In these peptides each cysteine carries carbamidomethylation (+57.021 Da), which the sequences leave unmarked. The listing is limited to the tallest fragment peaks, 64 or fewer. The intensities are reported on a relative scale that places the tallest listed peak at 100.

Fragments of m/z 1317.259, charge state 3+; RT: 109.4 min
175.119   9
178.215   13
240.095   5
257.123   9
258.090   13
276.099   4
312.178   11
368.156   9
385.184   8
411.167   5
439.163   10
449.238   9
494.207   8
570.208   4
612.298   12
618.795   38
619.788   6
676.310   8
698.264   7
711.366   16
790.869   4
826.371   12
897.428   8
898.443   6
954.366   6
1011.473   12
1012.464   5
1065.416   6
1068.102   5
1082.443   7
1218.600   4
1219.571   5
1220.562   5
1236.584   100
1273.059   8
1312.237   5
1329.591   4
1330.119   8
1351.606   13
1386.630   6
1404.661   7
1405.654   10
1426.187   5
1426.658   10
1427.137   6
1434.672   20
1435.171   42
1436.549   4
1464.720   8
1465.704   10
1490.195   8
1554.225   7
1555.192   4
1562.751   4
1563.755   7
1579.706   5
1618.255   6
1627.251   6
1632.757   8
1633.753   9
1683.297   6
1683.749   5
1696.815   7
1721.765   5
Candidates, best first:
1. GSMYMQQQQPLLSTQDFNMAADIDPQNADVYHHR (confidence 99%)
Calculated monoisotopic mass: 3948.7618 Da
Matched intensity: 71%
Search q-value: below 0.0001
Source protein: Mitochondrial import receptor subunit TOM70 (TOMM70, O94826)
Protein positions: 374-407
Protein's organism: Homo sapiens
Order not shown by the fragments: G1-M3, P10-L11, S13-Q15, D16-A21, D22-I23, P25-Q26, A28-D29
Ions assigned: 1236.584 [y10] | 1435.171 [y25++ 13C] | 618.795 [y10++] | 1434.672 [y25++] | 711.366 [y5] | 1351.606 [y11] | 258.090 [b3-H2O] | 612.298 [y4] | 1011.473 [y8] | 312.178 [y2] | 1405.654 [b12] | 439.163 [b4] | 449.238 [y3] | 1633.753 [y14-NH3] | 257.123 [int. QQ] | 175.119 [y1] | 1273.059 [y22++] | 1632.757 [y14-H2O] | 1490.195 [y26-NH3++] | 676.310 [y11++] | 385.184 [int. QQQ] | 897.428 [y7] | 698.264 [b6] | 1554.225 [y27-NH3++] | 1082.443 [b9] | 1618.255 [y28-NH3++] | 954.366 [b8] | 1065.416 [b9-NH3] | 1219.571 [y10-NH3] | 1579.706 [y13] | 1721.765 [b15] | 411.167 [a4] | 570.208 [b5] | 1329.591 [y23++] | 1562.751 [y27++] | 276.099 [b3]

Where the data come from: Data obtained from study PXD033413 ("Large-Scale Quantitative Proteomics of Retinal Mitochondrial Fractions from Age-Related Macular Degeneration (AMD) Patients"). The sample under study is from Homo sapiens. The sample: material: retinal pigment epithelium, organelle-enriched fraction; clinical group: early AMD (Minnesota Grading System stage 2). The enzyme used for digestion was trypsin. The instrument was Orbitrap Fusion Lumos.